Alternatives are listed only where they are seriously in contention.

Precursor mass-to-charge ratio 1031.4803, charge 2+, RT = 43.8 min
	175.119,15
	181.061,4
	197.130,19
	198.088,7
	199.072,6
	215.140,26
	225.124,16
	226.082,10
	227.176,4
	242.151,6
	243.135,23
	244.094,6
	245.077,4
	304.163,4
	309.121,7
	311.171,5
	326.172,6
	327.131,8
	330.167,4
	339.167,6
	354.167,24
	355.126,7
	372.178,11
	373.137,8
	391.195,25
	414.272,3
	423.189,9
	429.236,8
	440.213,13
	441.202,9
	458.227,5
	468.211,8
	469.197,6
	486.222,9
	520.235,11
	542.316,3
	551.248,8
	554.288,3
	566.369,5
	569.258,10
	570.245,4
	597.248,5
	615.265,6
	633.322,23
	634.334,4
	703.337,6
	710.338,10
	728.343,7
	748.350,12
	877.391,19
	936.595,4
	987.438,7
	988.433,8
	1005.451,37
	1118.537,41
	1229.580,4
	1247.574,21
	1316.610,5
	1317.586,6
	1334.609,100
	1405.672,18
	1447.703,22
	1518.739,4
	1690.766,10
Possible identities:
  ELES[Formyl]QISELQEDLESER [90%]
PTMs: formylation on S4
Molecular formula: C84H136N22O38
Mass error: +3.6 ppm
Matched intensity: 75%
Cleavages seen: 14 of 16
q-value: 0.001
Neutral mass: 2060.946 Da
Fragment annotation:
	175.119,15 <y1>
	181.061,4 <?>
	197.130,19 <?>
	198.088,7 <?>
	199.072,6 <?>
	215.140,26 <a2>
	225.124,16 <b2-H2O>
	226.082,10 <int. S[Formyl]Q-H2O>
	227.176,4 <?>
	242.151,6 <int. QI>
	243.135,23 <b2>
	244.094,6 <int. S[Formyl]Q>
	245.077,4 <int. ES[Formyl]>
	304.163,4 <y2>
	309.121,7 <?>
	311.171,5 <?>
	326.172,6 <?>
	327.131,8 <?>
	330.167,4 <int. ISE>
	339.167,6 <?>
	354.167,24 <b3-H2O>
	355.126,7 <int. ES[Formyl]Q-H2O>
	372.178,11 <b3>
	373.137,8 <int. ES[Formyl]Q>
	391.195,25 <y3>
	414.272,3 <?>
	423.189,9 <?>
	429.236,8 <?>
	440.213,13 <?>
	441.202,9 <?>
	458.227,5 <int. QISE>
	468.211,8 <?>
	469.197,6 <b4-H2O>
	486.222,9 <int. LES[Formyl]Q>
	520.235,11 <y4>
	542.316,3 <?>
	551.248,8 <?>
	554.288,3 <?>
	566.369,5 <?>
	569.258,10 <?>
	570.245,4 <?>
	597.248,5 <b5-H2O>
	615.265,6 <b5>
	633.322,23 <y5>
	634.334,4 <?>
	703.337,6 <?>
	710.338,10 <b6-H2O>
	728.343,7 <b6>
	748.350,12 <y6>
	877.391,19 <y7>
	936.595,4 <?>
	987.438,7 <y8-H2O>
	988.433,8 <y8-NH3>
	1005.451,37 <y8>
	1118.537,41 <y9>
	1229.580,4 <y10-H2O>
	1247.574,21 <y10>
	1316.610,5 <y11-H2O>
	1317.586,6 <y11-NH3>
	1334.609,100 <y11>
	1405.672,18 <?>
	1447.703,22 <y12>
	1518.739,4 <?>
	1690.766,10 <y14>

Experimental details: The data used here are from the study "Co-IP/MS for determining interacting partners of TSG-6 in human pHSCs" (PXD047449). The specimen is from Homo sapiens. The sample: material: primary hepatic stellate cells; treatment: recombinant His-tagged TSG-6; time: 2 h; extract: anti-His tag co-immunoprecipitation. The sample was digested using trypsin. The mass spectrometer used was Orbitrap Fusion, with HCD as the fragmentation method.